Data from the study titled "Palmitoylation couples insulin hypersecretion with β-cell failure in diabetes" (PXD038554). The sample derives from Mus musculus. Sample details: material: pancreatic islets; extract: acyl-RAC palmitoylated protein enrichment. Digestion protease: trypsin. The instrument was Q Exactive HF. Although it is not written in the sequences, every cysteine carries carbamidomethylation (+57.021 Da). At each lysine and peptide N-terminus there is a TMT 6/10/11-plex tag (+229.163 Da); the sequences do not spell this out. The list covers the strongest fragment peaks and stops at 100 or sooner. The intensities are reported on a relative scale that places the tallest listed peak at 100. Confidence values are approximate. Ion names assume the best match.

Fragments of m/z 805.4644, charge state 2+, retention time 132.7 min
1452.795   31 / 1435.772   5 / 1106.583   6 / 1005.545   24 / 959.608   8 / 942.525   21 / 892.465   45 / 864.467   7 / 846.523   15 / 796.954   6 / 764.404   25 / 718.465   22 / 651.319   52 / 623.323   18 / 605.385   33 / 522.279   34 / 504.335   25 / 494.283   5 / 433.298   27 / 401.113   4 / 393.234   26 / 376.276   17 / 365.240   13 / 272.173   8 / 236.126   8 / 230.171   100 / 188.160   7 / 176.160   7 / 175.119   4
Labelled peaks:
376.276 y1 +K
433.298 y2 +G
504.335 y3 +A
605.385 y4 +T
718.465 y5 +I
846.523 y6 +Q
959.608 y7 +L
393.234 b1 +Y
522.279 b2 +E
651.319 b3 +E
764.404 b4 +L
892.465 b5 +Q
1005.545 b6 +I
1106.583 b7 +T
365.240 a1
494.283 a2
623.323 a3
864.467 a5
796.954 precursor-NH3 2+
230.171 cleaved tag
Best match: YEELQITAGK - very strong
Elemental formula: C67[13C]8H122N14[15N]2O22
Monoisotopic mass: 1608.9129 Da
Mass error: +0.9 ppm
Share of listed intensity explained: 84%
Bond coverage: 9 of 9
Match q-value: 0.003
Protein: Keratin, type II cytoskeletal 1 (Krt1, P04104)
Species: Mus musculus